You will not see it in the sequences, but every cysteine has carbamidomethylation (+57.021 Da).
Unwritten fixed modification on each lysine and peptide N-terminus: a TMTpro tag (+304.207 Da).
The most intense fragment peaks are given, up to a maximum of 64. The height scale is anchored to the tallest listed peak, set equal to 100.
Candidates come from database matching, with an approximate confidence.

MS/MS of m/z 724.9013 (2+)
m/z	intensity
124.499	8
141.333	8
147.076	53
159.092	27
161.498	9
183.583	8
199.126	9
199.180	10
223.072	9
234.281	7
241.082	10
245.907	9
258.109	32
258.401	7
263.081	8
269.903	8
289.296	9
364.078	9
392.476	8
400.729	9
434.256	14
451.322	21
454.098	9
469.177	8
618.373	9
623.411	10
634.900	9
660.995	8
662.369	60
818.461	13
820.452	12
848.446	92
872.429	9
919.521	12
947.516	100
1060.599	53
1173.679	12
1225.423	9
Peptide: EIDWVLLEQ (prob. 99%)
PTMs: only the fixed ones
Theoretical neutral mass: 1447.7883 Da
Precursor error: -0.2 ppm
Backbone bonds with an ion: 7 of 8
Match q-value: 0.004
From protein: Protein kinase C epsilon type (Prkce, P16054)
Protein positions: 670-678
Protein's organism: Mus musculus
Termini: one end was not made by the enzyme
Ion assignments:
147.076	y(1)
159.092	immonium W
258.109	y(2)-H2O
434.256	b(1)
662.369	b(3)
820.452	a(4)
848.446	b(4)
919.521	a(5)
947.516	b(5)
1060.599	b(6)
1173.679	b(7)

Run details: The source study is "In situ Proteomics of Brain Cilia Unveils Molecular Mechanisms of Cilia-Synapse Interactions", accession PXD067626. The biological source of the sample is Mus musculus. Proteins were digested with trypsin. Note that fragmentation was by HCD.